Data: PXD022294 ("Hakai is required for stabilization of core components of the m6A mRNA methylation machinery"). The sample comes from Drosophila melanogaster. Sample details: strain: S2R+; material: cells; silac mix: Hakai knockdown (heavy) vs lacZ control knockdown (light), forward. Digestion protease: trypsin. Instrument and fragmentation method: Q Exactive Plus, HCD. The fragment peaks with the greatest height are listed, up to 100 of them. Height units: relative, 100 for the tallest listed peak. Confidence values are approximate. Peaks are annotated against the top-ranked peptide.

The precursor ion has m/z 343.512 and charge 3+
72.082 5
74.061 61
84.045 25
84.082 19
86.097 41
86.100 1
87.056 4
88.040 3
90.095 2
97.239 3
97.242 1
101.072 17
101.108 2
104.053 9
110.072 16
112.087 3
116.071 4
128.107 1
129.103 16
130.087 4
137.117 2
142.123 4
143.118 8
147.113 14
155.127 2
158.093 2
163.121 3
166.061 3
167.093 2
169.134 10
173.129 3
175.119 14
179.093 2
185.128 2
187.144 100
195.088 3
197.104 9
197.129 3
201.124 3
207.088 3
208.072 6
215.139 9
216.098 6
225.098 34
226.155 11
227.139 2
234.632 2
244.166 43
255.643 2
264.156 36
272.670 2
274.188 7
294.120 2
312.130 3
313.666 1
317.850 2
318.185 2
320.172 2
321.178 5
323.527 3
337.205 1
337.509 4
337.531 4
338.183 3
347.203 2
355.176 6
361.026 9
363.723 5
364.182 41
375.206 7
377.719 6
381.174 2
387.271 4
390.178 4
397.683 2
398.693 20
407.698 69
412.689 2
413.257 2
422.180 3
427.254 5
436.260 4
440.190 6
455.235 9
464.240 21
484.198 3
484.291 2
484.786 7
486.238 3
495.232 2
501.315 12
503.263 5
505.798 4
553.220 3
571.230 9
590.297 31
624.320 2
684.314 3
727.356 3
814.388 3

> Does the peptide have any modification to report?
None.

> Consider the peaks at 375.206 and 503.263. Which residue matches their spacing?
Gap: 128.057 | Match: glutamine (Q) | Residue mass: 128.059

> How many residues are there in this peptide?
The peptide has 9 residues.

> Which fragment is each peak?
147.11 y1+; 74.06 y1++; 244.17 y2+; 375.21 y3+; 503.26 y4+; 590.30 y5+; 727.36 y6+; 364.18 y6++; 814.39 y7+; 407.70 y7++; 464.24 y8++; 215.14 b2+; 129.10 y1-H2O+; 130.09 y1-NH3+; 226.16 y2-H2O+; 227.14 y2-NH3+; 486.24 y4-NH3+; 355.18 y6-H2O++; 398.69 y7-H2O++; 455.24 y8-H2O++; 197.13 b2-H2O+; 187.14 a2+; 337.51 precursor-H2O+++; 173.13 LS-CO internal; 197.10 SH-CO internal; 201.12 LS internal; 207.09 SH-H2O internal; 216.10 SQ internal; 225.10 SH internal; 294.12 SHS-H2O internal; 312.13 SHS internal; 320.17 LSH-H2O internal; 338.18 LSH internal; 440.19 SHSQ internal; 484.20 HSQM internal; 84.05 imm Q-NH3; 84.08 imm K-NH3; 86.10 imm L/I; 101.07 imm Q; 101.11 imm K; 104.05 imm M; 110.07 imm H

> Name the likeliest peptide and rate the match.
TLSHSQMPK
Reliability: confident, 99%